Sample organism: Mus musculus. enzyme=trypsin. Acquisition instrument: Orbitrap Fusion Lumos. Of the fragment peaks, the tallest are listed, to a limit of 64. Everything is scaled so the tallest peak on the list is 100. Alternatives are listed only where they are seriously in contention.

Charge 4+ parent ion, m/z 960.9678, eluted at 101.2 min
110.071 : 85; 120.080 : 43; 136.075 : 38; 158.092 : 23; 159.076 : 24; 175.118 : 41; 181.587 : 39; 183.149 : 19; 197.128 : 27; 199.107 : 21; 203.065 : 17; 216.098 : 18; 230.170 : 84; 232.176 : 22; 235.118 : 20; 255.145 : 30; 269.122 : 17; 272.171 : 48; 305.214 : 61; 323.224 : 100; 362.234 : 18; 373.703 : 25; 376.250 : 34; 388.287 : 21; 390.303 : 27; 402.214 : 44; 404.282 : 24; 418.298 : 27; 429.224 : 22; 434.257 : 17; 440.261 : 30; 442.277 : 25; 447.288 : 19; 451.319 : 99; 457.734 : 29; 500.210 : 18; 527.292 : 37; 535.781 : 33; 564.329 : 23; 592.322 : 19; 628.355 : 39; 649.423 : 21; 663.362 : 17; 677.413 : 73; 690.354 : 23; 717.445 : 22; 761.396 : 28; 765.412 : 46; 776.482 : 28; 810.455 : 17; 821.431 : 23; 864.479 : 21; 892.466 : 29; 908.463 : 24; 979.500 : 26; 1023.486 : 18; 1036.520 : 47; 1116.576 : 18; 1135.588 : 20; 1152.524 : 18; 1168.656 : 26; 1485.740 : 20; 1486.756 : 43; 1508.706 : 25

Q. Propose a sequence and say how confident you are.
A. [+304.2071]-AASETGASGVTAQQGDAQLGEVENLEDFAYSPAPR
Certainty: confident
Not ruled out: none in contention

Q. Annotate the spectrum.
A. 120.08 immonium F; 136.08 immonium Y; 158.09 y1-NH3; 175.12 y1; 216.10 internal-GAS; 255.15 y2-NH3; 272.17 y2; 305.21 intact tag; 376.25 b1; 440.26 y4; 447.29 b2; 527.29 y5; 663.36 b4; 690.35 y6; 761.40 y7; 821.43 b6; 892.47 b7; 908.46 y8; 979.50 b8; 1023.49 y9; 1036.52 b9; 1135.59 b10; 1152.52 y10; 1508.71 y13